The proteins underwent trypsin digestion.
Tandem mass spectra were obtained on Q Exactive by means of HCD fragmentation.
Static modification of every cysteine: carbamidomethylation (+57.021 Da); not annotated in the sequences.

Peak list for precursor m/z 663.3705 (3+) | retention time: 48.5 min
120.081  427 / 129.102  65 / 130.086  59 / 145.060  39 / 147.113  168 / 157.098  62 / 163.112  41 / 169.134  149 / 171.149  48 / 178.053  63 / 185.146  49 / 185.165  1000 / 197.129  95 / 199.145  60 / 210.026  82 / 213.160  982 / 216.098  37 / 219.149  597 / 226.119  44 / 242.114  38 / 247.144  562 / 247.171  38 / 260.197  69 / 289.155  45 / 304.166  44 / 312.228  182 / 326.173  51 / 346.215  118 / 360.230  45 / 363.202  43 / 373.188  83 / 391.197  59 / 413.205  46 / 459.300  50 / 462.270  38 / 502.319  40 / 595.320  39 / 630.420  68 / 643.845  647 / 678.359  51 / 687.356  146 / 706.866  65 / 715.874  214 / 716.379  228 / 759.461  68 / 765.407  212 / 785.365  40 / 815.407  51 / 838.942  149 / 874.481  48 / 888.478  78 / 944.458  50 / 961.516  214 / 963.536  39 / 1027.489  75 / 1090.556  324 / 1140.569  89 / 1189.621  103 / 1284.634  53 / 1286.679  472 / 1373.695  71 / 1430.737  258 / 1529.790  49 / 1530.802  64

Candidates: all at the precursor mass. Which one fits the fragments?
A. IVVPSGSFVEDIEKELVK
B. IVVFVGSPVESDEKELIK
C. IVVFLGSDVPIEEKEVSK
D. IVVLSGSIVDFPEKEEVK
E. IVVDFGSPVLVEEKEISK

B; IVVFVGSPVESDEKELIK. Matched b and y fragment ions: 6 for A, 23 for B, 9 for C, 5 for D and 6 for E.

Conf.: near certain, 99%
Fragment matches: 120.081 = imm. F, 129.102 = y1-H2O+, 130.086 = y1-NH3+, 145.060 = int GS, 147.113 = y1+, 157.098 = int VG, 169.134 = int PV-CO, 171.149 = int VV-CO, 185.165 = a2+, 197.129 = int PV, 199.145 = int VV, 213.160 = b2+, 219.149 = int VF-CO, 242.114 = int GSP, 247.144 = int VF, 260.197 = y2+, 304.166 = int FVG, 312.228 = b3+, 326.173 = int PVE, 346.215 = int VVF, 391.197 = int FVGS, 413.205 = int SPVE, 459.300 = b4+, 502.319 = y4+, 595.320 = y10++, 630.420 = y5+, 643.845 = y11++, 678.359 = y12-H2O++, 687.356 = y12++, 706.866 = y13-H2O++, 715.874 = y13++, 716.379 = y13++ M+1, 759.461 = y6+, 765.407 = y14++, 838.942 = y15++, 874.481 = y7+, 888.478 = y16++, 961.516 = y8+, 1090.556 = y9+, 1189.621 = y10+, 1286.679 = y11+, 1373.695 = y12+, 1430.737 = y13+, 1529.790 = y14+, 1530.802 = y14+ M+1